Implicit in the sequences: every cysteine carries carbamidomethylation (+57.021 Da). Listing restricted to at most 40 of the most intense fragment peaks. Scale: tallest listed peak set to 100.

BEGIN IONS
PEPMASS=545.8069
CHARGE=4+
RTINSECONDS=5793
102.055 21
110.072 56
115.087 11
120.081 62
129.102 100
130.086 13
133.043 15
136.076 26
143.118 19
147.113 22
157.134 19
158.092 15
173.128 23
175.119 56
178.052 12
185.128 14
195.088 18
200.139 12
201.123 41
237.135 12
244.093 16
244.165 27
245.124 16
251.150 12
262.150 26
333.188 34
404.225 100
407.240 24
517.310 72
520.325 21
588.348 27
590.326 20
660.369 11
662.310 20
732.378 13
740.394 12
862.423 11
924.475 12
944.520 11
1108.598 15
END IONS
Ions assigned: y1 (175.119), y2 (262.150), y3 (333.188), y4 (404.225), y5 (517.310), y6 (588.348), y9 (944.520), b4 (407.240), b5 (520.325), b9 (924.475), b11 (1108.598), b14²⁺ (740.394), y1-NH3 (158.092), y2-NH3 (245.124), a2 (143.118), internal LA-CO (157.134), internal SL-CO (173.128), internal LA (185.128), internal AK (200.139), internal SL (201.123), internal VH (237.135), internal DQ (244.093), internal HI (251.150), immonium E (102.055), immonium H (110.072)
Top hit: GIVHITSESLAKDQLAIAASR - firm
Chemical formula: C94H162N28O31 | Precursor mass error: +1.1 ppm | Intensity explained: 64% | Bonds covered: 12 of 20 | Protein match: Zinc fingers and homeoboxes protein 2 (ZHX2, Q9Y6X8) | Species: Homo sapiens | Residues whose order the peaks leave open: G1-H4, T6-S9, L10-A11, D13-Q14

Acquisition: The sample under study is from Homo sapiens. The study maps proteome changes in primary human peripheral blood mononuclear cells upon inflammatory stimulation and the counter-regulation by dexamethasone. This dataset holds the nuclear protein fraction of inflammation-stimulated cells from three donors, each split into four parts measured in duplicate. The sample: material: peripheral blood mononuclear cells; treatment: inflammatory stimulation; extract: nuclear proteins; method: Q Exactive LC-MS/MS. Proteins were cut into peptides with trypsin. MS/MS fragmentation: HCD.